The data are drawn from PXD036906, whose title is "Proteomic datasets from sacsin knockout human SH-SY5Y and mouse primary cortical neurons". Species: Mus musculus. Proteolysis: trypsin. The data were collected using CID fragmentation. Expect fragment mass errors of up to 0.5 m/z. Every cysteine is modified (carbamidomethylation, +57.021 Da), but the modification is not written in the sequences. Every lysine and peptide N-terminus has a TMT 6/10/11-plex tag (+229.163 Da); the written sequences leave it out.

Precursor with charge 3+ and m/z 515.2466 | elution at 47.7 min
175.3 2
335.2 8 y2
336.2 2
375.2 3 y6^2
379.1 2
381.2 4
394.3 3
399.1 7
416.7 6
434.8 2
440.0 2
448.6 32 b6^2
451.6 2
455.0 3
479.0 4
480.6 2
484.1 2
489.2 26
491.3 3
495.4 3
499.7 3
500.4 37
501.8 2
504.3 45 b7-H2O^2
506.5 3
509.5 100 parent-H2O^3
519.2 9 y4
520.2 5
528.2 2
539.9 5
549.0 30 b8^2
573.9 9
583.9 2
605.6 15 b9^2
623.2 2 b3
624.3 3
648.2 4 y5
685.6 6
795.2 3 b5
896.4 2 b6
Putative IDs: {"ETYGDTEAICR": "99%"}
Theoretical neutral mass: 1542.7187 Da
Precursor error: -0.5 ppm
Explained intensity: 63%
Cleavages seen: 6 of 10
Protein: Plasma membrane calcium-transporting ATPase 2 (Atp2b2, Q9R0K7)
Residues: 48-58
Species: Mus musculus
Residues whose order the peaks leave open: E1-Y3, G4-D5, C10-R11